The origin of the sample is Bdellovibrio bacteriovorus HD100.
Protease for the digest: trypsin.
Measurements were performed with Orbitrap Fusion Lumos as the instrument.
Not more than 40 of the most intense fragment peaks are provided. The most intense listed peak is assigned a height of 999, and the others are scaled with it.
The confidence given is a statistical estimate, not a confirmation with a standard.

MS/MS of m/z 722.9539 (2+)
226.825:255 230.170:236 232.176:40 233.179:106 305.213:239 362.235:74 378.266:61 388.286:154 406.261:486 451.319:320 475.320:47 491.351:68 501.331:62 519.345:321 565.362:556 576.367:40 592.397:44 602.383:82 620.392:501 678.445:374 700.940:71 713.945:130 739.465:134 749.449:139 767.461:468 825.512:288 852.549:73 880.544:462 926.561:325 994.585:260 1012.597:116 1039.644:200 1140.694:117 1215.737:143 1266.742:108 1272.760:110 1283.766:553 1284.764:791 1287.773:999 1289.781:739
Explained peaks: 305.21 tag ion, 378.27 a1, 406.26 b1, 451.32 y1, 491.35 a2, 501.33 b2-H2O, 519.35 b2, 565.36 y2, 592.40 a3, 602.38 b3-H2O, 620.39 b3, 678.45 y3, 713.95 precursor-H2O++, 739.47 a4, 749.45 b4-H2O, 767.46 b4, 825.51 y4, 852.55 a5, 880.54 b5, 926.56 y5, 994.59 b6, 1039.64 y6
Sequence: (+304.21)-TLTFLNK(+304.21)
Posterior probability: 99%
Mods: a TMTpro tag on the N-terminus and a TMTpro tag on K7 | Molecular formula: C55[13C]14H115N11[15N]4O17 | Monoisotopic mass: 1443.8946 Da | Precursor mass error: -1.0 ppm | Matched intensity: 54% | Measured neutral mass: 1443.893 Da